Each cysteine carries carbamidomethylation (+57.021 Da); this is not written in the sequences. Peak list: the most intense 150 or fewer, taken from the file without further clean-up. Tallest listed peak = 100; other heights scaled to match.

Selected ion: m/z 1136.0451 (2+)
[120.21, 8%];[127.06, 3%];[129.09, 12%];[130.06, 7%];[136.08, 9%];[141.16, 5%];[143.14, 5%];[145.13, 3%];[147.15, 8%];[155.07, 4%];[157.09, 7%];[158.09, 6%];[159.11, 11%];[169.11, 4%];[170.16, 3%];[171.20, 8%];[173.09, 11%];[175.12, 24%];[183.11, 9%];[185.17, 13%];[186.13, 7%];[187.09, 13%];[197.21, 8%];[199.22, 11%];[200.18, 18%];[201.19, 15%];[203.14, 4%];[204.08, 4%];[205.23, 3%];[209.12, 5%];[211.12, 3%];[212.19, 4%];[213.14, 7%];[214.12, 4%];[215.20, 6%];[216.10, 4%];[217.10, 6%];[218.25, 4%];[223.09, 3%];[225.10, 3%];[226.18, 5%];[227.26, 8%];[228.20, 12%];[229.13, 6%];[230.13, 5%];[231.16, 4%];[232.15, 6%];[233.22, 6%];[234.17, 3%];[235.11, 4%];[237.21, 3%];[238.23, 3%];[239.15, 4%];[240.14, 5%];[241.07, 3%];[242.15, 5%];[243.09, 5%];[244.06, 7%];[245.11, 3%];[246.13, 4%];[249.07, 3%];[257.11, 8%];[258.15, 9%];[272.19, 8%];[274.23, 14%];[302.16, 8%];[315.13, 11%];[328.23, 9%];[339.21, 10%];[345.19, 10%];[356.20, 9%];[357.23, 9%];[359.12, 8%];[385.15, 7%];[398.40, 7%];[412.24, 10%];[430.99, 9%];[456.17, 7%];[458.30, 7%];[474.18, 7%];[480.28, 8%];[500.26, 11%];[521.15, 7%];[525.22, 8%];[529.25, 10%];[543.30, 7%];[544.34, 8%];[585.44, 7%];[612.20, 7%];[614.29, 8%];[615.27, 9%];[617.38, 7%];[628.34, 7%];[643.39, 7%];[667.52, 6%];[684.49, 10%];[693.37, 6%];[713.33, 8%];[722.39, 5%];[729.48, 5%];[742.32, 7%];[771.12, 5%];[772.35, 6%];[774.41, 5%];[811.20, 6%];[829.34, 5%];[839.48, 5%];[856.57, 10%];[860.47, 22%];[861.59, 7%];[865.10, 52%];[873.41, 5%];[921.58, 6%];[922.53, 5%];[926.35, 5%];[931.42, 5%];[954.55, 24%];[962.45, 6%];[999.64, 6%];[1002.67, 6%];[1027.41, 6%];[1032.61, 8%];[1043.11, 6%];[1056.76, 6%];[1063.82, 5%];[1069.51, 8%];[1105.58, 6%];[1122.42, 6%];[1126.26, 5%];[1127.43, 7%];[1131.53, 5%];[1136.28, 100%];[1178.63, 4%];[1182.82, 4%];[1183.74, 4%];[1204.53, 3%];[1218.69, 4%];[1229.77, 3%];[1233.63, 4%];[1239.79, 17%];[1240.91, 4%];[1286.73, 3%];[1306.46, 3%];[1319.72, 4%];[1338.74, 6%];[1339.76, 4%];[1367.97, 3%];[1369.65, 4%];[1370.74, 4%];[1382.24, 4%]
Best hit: GEQLDWGTYVFDFGRPEVR (confidence 99%)
Elemental formula: C104H147N27O31; Precursor mass error: +0.0 ppm; Matched intensity: 19%; Backbone bonds with an ion: 8 of 18; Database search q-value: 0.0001; Organism: Mycolicibacterium smegmatis; Precursor neutral mass: 2270.076 Da; Residues the ladder does not order: G1-E2, L4-D5, W6-D12, G14-R15, P16-E17
Fragment annotation:
- imm(F), 120.21
- imm(Y), 136.08
- y1-H2O, 157.09
- b2-H2O, 169.11
- y1, 175.12
- b2, 187.09
- y2-NH3, 257.11
- y2, 274.23
- b3, 315.13
- y4, 500.26
- b5-H2O, 525.22
- b5, 543.30
- y6, 713.33
- y7, 860.47
- y7 iso1, 861.59
- y14(2+), 865.10
- y9-NH3, 1105.58
- b10-H2O, 1131.53
- y10-NH3, 1204.53

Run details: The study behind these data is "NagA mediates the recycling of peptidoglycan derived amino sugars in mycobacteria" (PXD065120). Species: Mycolicibacterium smegmatis. Sample conditions: material: whole cells; medium: Middlebrook 7H9; time: mid-exponential phase (OD600 0.8); genotype: nagA deletion mutant. The sample was digested using trypsin. MS used: Orbitrap Fusion. Fragments were measured at unit resolution, so match them within 0.5 m/z.